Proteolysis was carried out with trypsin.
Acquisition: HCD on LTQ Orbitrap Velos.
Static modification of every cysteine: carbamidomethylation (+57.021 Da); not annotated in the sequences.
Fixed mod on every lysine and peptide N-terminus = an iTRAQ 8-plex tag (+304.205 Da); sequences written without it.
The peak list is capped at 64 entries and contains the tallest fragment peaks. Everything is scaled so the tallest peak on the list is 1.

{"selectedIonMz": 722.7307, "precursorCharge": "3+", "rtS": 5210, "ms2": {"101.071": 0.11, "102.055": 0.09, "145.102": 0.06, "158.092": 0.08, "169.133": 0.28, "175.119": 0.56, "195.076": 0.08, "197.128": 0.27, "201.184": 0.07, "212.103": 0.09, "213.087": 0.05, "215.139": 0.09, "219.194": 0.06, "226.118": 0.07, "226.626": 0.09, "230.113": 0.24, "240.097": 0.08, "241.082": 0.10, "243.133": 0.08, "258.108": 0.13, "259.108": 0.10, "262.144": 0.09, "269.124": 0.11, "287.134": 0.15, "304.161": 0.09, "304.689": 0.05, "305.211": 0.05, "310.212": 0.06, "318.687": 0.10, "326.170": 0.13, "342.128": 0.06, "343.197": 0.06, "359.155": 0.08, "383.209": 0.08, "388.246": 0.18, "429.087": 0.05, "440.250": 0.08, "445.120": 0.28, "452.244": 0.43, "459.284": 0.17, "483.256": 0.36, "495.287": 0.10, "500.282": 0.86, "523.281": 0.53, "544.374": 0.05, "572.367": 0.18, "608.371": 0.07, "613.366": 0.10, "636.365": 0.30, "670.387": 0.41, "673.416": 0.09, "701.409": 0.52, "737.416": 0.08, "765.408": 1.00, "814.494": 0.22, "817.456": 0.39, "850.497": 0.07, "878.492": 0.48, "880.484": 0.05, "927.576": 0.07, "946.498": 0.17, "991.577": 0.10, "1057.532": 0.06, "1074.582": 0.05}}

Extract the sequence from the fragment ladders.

The neutral mass is 2165.170 Da for the 3+ precursor at m/z 722.7307.

y-ion series, C-terminus onward, starting at 19.018 (water plus a proton):
y1 175.119: +156.101 = R
y2 304.161: +129.042 = E
y4 500.282: +196.121 = tentatively P + V, order unknown
y5 613.366: +113.084 = L/I
y6 670.387: +57.021 = G
y7 817.456: +147.069 = F
y8 946.498: +129.042 = E
Delta (MH+ - last y): 1219.68 = an unresolved gap

b ions in order from the N-terminus, measured from a proton (1.007):
b1 452.244: +451.237 = M(+15.99) with the terminal +304.21
b2 523.281: +71.037 = A
b3 636.365: +113.084 = L/I
b4 765.408: +129.043 = E
b5 878.492: +113.084 = L/I
b6 991.577: +113.085 = L/I

Given the precursor mass, the b ion at 991.577 and the y ion at 946.498 break bonds that are 229.11 apart: tentatively Q + T, order unknown

So far the sequence reads M[Oxidation]ALELL<gap 229.11>EFGL<gap 196.121>ER, with masses in place of the unread parts. Leu and Ile weigh the same, so both are written L.

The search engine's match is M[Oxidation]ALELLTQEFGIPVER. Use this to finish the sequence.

229.11: TQ, 229.106 by calculation
196.121: PV, 196.121 by calculation
Its calculated mass is 2165.171 Da, and the precursor gives 2165.170.

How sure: very strong, 99%
Peak identities: {"imm(Q)": 101.071, "imm(E)": 102.055, "y1-NH3": 158.092, "int PV-CO": 169.133, "y1": 175.119, "int PV": 197.128, "int TQ-H2O": 212.103, "int LT": 215.139, "int TQ": 230.113, "int QE-H2O": 240.097, "int LE": 243.133, "int QE": 258.108, "y2-NH3": 287.134, "y2": 304.161, "intact tag": 305.211, "int IPV": 310.212, "int PVE": 326.170, "int LTQ": 343.197, "int TQE": 359.155, "b1": 452.244, "b2-CH4SO": 459.284, "y4-NH3": 483.256, "a2": 495.287, "y4": 500.282, "b2": 523.281, "b3-CH4SO": 572.367, "a3": 608.371, "y5": 613.366, "b3": 636.365, "y6": 670.387, "b4-CH4SO": 701.409, "a4": 737.416, "b4": 765.408, "b5-CH4SO": 814.494, "y7": 817.456, "a5": 850.497, "b5": 878.492, "b6-CH4SO": 927.576, "y8": 946.498, "b6": 991.577, "y9-NH3": 1057.532}